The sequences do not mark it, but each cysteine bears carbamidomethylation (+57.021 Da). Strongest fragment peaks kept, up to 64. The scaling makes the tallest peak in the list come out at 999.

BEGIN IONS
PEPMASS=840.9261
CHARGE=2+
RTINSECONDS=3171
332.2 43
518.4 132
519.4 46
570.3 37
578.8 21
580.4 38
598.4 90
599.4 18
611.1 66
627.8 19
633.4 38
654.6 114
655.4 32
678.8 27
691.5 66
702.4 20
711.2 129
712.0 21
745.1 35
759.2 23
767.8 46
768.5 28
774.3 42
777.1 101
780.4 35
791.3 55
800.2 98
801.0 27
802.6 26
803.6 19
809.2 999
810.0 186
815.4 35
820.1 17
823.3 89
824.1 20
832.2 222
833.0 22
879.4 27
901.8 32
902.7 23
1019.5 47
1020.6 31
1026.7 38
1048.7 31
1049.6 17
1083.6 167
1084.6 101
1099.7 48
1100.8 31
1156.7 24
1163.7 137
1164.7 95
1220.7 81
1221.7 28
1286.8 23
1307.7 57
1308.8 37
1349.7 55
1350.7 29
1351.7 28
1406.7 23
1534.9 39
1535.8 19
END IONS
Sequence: FLLSHGFVM(ox)DGEGKK (99%)
Modifications: oxidation on M9 | Formula: C76H117N19O22S | Calculated mass: 1679.8341 Da | Error: +2.1 ppm | Matched intensity: 43% | Backbone bonds with an ion: 11 of 14 | From protein: Isoleucine--tRNA ligase (ileS, A6QG93) | Location: 581-595 | Species: Staphylococcus aureus | Neutral mass: 1679.838 Da | Stretches of unproven order: F1-L2, S4-H5, G11-E12
Peaks accounted for:
332.2: y(3)
518.4: y(5)
519.4: y(5) isotope
580.4: b(5)-H2O
598.4: b(5)
599.4: b(5) isotope
633.4: y(6)
654.6: y(12)^2
711.2: y(13)^2
780.4: y(7)
802.6: b(7)
832.2: p-H2O^2
879.4: y(8)
1026.7: y(9)
1048.7: b(9)
1049.6: b(9) isotope
1083.6: y(10)
1084.6: y(10) isotope
1163.7: b(10)
1164.7: b(10) isotope
1220.7: y(11) or b(11)
1307.7: y(12)
1308.8: y(12) isotope
1349.7: b(12)
1350.7: b(12) isotope
1406.7: b(13)
1534.9: b(14)
1535.8: b(14) isotope

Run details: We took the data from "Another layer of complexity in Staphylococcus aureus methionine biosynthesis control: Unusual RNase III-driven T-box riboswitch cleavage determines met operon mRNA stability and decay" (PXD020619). Source species: Staphylococcus aureus subsp. aureus str. Newman. Recorded for this sample: strain: Newman; material: cells; medium: chemically defined medium without methionine; treatment: methionine addition after methionine deprivation; dose: 10 mM methionine; time: 60 min after methionine addition; method: Orbitrap Elite, label-free. Protease: trypsin. Fragmentation by CID. Expect fragment mass errors of up to 0.5 m/z.